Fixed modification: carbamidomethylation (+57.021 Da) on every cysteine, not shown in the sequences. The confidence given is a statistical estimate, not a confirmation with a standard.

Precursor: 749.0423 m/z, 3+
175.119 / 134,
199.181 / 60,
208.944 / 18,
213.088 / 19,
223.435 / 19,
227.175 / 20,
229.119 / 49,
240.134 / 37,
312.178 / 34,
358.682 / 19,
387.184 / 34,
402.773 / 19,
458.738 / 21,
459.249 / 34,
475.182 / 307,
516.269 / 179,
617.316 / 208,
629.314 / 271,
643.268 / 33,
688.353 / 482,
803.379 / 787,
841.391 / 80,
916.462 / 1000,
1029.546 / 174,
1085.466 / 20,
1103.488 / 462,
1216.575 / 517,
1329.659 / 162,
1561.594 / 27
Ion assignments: y1 +R 175.119; y2 +H 312.178; y3 +F 459.249; y4 +G 516.269; y5 +T 617.316; y6 +A 688.353; y7 +D 803.379; y8 +I 916.462; y8++ 458.738; y9 +I 1029.546; b3 +KEE 387.184; b5 +LE 629.314; b7 +PD 841.391; b9 +FD 1103.488; b10 +L 1216.575; b11 +I 1329.659; b2-H2O 240.134; LI-CO internal 199.181; PD internal 213.088; LI internal 227.175; DL internal 229.119; PDFD internal 475.182
Putative IDs:
  KEELEPDFDLIIDATGFHR, probability 0.99
Chemical formula: C101H153N25O33; Calculated monoisotopic mass: 2244.1063 Da; Precursor mass error: -0.5 ppm; Backbone bonds with an ion: 13 of 18; Species: Nitrososphaera viennensis; Neutral mass: 2244.105 Da

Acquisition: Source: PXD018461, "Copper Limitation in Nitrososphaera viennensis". Organism of origin: Nitrososphaera viennensis EN76. Sample conditions: strain: EN76; material: cells; treatment: copper limitation (TETA chelator); time: 13 days; extract: TRIzol protein extract. Proteins were digested with trypsin. The measurements were made on Q Exactive Plus. Charge deconvolution was applied to those fragments whose charge was readable.